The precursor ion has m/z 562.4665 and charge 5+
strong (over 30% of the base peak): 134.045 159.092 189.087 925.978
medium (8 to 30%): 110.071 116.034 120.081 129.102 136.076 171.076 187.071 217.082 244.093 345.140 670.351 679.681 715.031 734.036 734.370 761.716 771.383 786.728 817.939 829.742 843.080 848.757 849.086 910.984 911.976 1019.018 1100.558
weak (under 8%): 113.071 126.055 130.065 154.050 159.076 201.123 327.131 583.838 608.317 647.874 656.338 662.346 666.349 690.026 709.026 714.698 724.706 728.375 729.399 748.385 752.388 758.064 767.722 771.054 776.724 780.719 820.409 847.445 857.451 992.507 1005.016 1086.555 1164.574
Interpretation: SEQFTAMFRRKAFLHWYTGEGMD (99%)
Elemental formula: C127H182N34O35S2
Calculated mass: 2807.2948 Da
Matched intensity: 65%
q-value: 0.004
Neutral mass: 2807.296 Da
Fragment ions:
110.071 Imm-H
116.034 y1-H2O
120.081 Imm-F
134.045 y1
136.076 Imm-Y
159.076 TG internal
159.092 Imm-W
187.071 GE internal
189.087 a2
217.082 b2
244.093 GEG internal
327.131 b3-H2O
345.140 b3
679.681 b16+++
734.036 b17+++
734.370 b17+++ isotope
767.722 b18+++
786.728 b19+++
829.742 b20+++
848.757 b21+++
849.086 b21+++ isotope
857.451 b14++
925.978 b15++
1019.018 b16++
1100.558 b17++

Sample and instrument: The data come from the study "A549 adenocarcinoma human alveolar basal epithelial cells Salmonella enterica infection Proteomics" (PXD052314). Organisms in this study: Escherichia coli and Homo sapiens. A549 cells infected with Salmonella enterica; MAPP proteasome-peptide isolation, proteasome pull-down and whole-cell extract; trypsin digestion for shotgun; label-free LC-MS/MS on Orbitrap Exploris 480. Experimental condition: strain: A549; material: cells. Digestion enzyme: none used. Instrument: Orbitrap Exploris 480; fragmentation: HCD.